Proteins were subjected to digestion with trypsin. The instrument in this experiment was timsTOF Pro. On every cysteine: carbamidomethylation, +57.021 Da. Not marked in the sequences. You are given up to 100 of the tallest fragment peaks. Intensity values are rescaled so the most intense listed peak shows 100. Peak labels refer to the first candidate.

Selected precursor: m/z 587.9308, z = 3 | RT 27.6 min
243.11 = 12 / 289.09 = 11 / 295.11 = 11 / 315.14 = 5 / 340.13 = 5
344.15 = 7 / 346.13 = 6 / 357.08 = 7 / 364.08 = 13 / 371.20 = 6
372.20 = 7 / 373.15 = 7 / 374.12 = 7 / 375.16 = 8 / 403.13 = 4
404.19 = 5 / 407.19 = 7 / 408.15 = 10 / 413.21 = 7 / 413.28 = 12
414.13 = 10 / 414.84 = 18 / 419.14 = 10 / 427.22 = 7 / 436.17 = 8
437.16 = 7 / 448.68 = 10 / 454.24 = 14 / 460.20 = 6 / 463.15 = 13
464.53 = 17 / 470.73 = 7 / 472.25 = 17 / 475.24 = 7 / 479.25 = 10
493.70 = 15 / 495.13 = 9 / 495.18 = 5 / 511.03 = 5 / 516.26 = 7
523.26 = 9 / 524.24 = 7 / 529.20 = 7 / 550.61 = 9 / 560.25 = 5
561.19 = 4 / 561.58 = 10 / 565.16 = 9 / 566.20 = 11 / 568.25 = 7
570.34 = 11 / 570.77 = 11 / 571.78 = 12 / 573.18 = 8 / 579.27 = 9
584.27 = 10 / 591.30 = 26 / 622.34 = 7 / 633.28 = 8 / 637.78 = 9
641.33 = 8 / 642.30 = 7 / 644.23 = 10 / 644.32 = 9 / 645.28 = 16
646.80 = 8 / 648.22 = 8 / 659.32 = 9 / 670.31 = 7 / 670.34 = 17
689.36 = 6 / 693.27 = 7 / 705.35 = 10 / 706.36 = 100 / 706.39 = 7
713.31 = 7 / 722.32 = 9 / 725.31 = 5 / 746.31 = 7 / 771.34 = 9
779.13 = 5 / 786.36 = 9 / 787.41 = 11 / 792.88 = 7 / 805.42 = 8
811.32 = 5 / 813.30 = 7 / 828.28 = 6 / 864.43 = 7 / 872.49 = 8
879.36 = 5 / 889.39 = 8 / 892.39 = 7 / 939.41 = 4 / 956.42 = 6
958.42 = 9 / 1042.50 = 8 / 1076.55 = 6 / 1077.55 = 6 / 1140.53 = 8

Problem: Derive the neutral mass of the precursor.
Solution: Evaluating 3 × (m/z − 1.00728) gives 1760.771 Da.

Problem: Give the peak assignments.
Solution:
m/z 371.20: y(3) +HSK
m/z 472.25: y(4) +T
m/z 706.36: y(6) +PH
m/z 805.42: y(7) +V
m/z 1140.53: y(10) +TSM(+15.99)
m/z 570.77: y(10) 2+
m/z 289.09: b(2) +CQ
m/z 436.17: b(3) +F
m/z 454.24: y(4)-H2O
m/z 591.30: y(5)-H2O
m/z 787.41: y(7)-H2O
m/z 792.88: y(13)-NH3 2+
m/z 419.14: b(3)-NH3
m/z 375.16: int. WTS
m/z 560.25: int. PHTHS

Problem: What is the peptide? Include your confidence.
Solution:
1. CQFWTSM(+15.99)VPHTHSK (0.99)